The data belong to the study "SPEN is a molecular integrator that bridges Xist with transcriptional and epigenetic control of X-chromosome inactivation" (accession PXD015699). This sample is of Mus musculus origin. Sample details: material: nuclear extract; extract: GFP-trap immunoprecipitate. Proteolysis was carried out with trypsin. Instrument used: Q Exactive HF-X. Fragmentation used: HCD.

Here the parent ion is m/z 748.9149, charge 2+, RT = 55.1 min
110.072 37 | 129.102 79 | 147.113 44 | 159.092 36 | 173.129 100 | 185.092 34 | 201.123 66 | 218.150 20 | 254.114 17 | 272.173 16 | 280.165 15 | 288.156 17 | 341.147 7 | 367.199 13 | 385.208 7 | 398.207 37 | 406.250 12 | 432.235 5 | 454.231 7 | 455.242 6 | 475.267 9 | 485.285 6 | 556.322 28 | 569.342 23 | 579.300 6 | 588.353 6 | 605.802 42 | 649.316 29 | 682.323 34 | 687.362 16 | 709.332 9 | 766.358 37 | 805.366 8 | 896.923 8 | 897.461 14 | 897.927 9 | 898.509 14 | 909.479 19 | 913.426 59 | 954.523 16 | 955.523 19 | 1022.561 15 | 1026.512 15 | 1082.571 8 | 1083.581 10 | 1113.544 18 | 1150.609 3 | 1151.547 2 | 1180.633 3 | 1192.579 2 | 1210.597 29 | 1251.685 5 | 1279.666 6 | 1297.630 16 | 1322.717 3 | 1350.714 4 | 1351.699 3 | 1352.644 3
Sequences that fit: {"ARELVPQDLWAAK": "90%"}
Chemical formula: C68H109N19O19; Calculated monoisotopic mass: 1495.8147 Da; Precursor mass error: +0.4 ppm; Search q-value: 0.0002; Source protein: Integrator complex subunit 10 (Ints10, Q8K2A7); Protein's organism: Mus musculus; Neutral mass: 1495.815 Da
Peak assignments: 129.102 -> y1-18, 147.113 -> y1, 159.092 -> immonium W, 201.123 -> y2-17, 218.150 -> y2, 341.147 -> internal PQD, 454.231 -> internal PQDL, 455.242 -> b8^2, 475.267 -> y4, 569.342 -> b5, 588.353 -> y5, 909.479 -> b8, 1022.561 -> b9, 1251.685 -> y11-18, 1279.666 -> b11, 1322.717 -> a12, 1350.714 -> b12
Probable co-eluting peptide: SISPSIFGGMDMKK (2+, m/z 749.38): 288.156 -> b3, 385.208 -> b4, 406.250 -> y3, 709.332 -> y6, 766.358 -> y7, 913.426 -> y8, 1026.512 -> y9, 1113.544 -> y10, 1210.597 -> y11, 1297.630 -> y12